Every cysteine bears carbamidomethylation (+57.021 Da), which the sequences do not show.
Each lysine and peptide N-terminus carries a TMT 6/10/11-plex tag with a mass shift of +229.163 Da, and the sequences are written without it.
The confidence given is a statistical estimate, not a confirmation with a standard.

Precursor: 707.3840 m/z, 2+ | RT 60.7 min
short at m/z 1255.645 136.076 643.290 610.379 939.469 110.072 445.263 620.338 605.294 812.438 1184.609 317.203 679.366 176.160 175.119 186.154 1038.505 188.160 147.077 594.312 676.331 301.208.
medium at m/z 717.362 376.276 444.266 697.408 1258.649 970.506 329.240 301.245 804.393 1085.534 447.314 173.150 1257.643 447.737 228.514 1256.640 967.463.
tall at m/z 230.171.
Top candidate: VDGTDSYAK
Est. probability: 99%
Mods: only the fixed ones | Elemental formula: C56[13C]8H102N12[15N]2O21 | Monoisotopic mass: 1412.7553 Da | Bonds covered: 7 of 8 | Protein match: Ceramide synthase LAG1 (LAG1, P38703) | Location: 120-128 | Protein's organism: Saccharomyces cerevisiae | Termini: one end was not made by the enzyme
Explained peaks: 136.076 [immonium Y], 230.171 [intact tag], 301.245 [a1+], 329.240 [b1+], 376.276 [y1+], 444.266 [b2+], 447.314 [y2+], 610.379 [y3+], 697.408 [y4+], 717.362 [b5+], 804.393 [b6+], 812.438 [y5+], 939.469 [a7+], 967.463 [b7+], 970.506 [y7+], 1038.505 [b8+], 1085.534 [y8+]

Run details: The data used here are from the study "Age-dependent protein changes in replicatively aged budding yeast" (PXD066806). The sample was taken from Saccharomyces cerevisiae. Sample details: strain: BY4743 (diploid); material: isolated nuclei. The protein sample was treated with trypsin for digestion. Tandem mass spectra were obtained on Q Exactive.